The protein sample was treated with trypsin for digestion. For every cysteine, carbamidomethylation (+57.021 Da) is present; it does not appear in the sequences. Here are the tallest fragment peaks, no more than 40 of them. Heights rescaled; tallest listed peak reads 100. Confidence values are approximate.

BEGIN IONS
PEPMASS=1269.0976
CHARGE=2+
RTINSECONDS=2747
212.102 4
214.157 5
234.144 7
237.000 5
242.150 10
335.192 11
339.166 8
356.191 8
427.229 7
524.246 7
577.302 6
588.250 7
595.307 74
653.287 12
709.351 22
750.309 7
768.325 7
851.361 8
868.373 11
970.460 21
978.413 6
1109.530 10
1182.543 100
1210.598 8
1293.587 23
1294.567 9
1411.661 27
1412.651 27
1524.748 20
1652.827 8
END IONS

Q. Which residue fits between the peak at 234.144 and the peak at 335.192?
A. Peak-to-peak difference 101.048; matches threonine (T), residue mass 101.048.

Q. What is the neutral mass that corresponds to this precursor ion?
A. 2536.181 Da, found by subtracting 1.00728 from the m/z and multiplying the difference by 2.

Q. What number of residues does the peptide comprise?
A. 22 residues in total.

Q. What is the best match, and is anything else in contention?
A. {"QLNANENTQITQPDNFNPYTSK": 0.99}

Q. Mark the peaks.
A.
int NP	212.102
a2	214.157
y2	234.144
b2	242.150
y3	335.192
b3-NH3	339.166
b3	356.191
b4	427.229
b5-NH3	524.246
y5-H2O	577.302
y5	595.307
b6-NH3	653.287
y6	709.351
b8-NH3	868.373
y8	970.460
b10-NH3	1109.530
y10	1182.543